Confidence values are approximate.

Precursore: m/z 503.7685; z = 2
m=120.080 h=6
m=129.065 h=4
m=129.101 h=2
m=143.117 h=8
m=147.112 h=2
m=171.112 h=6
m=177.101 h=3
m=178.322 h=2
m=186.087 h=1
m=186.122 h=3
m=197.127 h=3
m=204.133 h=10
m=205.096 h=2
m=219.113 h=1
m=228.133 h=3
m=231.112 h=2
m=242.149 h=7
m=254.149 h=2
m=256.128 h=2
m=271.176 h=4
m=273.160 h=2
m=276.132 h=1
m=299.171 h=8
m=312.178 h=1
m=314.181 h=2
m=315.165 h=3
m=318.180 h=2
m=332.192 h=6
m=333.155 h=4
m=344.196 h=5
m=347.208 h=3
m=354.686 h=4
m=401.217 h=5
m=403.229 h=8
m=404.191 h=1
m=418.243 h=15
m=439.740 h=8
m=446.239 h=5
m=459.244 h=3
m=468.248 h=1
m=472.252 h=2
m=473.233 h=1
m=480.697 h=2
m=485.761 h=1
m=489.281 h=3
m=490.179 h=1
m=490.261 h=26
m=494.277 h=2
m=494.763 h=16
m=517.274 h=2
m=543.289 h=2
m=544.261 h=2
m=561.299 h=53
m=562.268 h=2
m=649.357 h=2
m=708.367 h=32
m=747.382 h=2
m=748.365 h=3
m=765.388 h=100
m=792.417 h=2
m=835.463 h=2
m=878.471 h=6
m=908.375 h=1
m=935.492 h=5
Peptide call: AGLGFASAQGK [firm]
Chemical formula: C44H71N13O14
Monoisotopic mass: 1005.5243 Da
Backbone bonds with an ion: 10 of 10
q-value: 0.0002
Residues the ladder does not order: none
Annotation: [(765.388, "y8+"), (561.299, "y6+"), (708.367, "y7+"), (490.261, "y5+"), (494.763, "precursor-H2O++"), (418.243, "a5+"), (204.133, "y2+"), (439.740, "y9++"), (143.117, "internal GL-CO"), (403.229, "y4+"), (299.171, "b4+"), (242.149, "b3+"), (332.192, "y3+"), (171.112, "internal GL"), (120.080, "immonium F"), (878.471, "y9+"), (446.239, "b5+"), (935.492, "y10+"), (354.686, "y7++"), (271.176, "a4+"), (129.065, "b2+"), (489.281, "a6+"), (177.101, "internal GF-CO"), (459.244, "y10-H2O++"), (315.165, "y3-NH3+"), (748.365, "y8-NH3+"), (228.133, "internal GLG"), (186.122, "y2-H2O+"), (129.101, "y1-H2O+"), (314.181, "y3-H2O+"), (747.382, "y8-H2O+"), (318.180, "internal LGF"), (543.289, "y6-H2O+"), (472.252, "y5-H2O+"), (517.274, "b6+"), (147.112, "y1+"), (205.096, "internal GF"), (276.132, "internal GFA"), (468.248, "y10++"), (219.113, "internal FA"), (473.233, "y5-NH3+"), (186.087, "internal QG")]

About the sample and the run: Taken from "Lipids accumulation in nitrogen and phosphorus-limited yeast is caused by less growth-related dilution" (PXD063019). Species listed for the study: Yarrowia lipolytica and Rhodotorula toruloides. Experimental condition: strain: IFO0880; material: cells; method: label-free data-dependent acquisition, Orbitrap Fusion Lumos. Proteins were proteolysed with trypsin. Note that fragmentation was by HCD.